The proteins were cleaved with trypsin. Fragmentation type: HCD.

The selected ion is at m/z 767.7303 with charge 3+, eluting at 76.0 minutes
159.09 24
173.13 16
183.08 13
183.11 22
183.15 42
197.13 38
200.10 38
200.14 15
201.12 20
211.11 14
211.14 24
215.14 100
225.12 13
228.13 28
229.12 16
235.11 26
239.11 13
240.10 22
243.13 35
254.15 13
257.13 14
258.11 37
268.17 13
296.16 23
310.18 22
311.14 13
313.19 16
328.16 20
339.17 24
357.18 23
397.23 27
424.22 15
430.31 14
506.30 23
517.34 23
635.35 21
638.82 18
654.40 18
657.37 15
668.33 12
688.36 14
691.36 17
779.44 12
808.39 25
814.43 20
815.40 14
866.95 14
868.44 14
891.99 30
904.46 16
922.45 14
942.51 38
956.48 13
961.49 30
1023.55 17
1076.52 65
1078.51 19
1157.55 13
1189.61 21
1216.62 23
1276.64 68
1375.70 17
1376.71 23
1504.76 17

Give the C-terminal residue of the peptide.
It is lysine (K).

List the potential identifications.
ELAQQVQEVSIDFC(+57.02)HSLGLK
Chance of being right: 90%
Other candidates: -

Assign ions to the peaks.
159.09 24 ?
173.13 16 ?
183.08 13 ?
183.11 22 ?
183.15 42 ?
197.13 38 ?
200.10 38 ?
200.14 15 ?
201.12 20 ?
211.11 14 ?
211.14 24 ?
215.14 100 a2
225.12 13 b2-H2O
228.13 28 ?
229.12 16 ?
235.11 26 ?
239.11 13 ?
240.10 22 ?
243.13 35 b2
254.15 13 ?
257.13 14 ?
258.11 37 ?
268.17 13 ?
296.16 23 b3-H2O
310.18 22 ?
311.14 13 ?
313.19 16 int LAQ
328.16 20 int AQQ
339.17 24 int VQE-H2O
357.18 23 int VQE
397.23 27 ?
424.22 15 b4-H2O
430.31 14 y4
506.30 23 ?
517.34 23 y5
635.35 21 ?
638.82 18 y11++
654.40 18 y6
657.37 15 ?
668.33 12 ?
688.36 14 y12++
691.36 17 ?
779.44 12 ?
808.39 25 y14-NH3++
814.43 20 y7
815.40 14 ?
866.95 14 ?
868.44 14 ?
891.99 30 ?
904.46 16 ?
922.45 14 ?
942.51 38 ?
956.48 13 ?
961.49 30 y8
1023.55 17 ?
1076.52 65 y9
1078.51 19 ?
1157.55 13 ?
1189.61 21 y10
1216.62 23 ?
1276.64 68 y11
1375.70 17 y12
1376.71 23 y12 M+1
1504.76 17 y13

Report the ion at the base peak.
What appears at m/z 215.14 is a2, namely the first 2 residues (EL), charge 1+, minus CO.

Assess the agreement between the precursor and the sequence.
m/z (calc) = 767.7230; error = +9.5 ppm.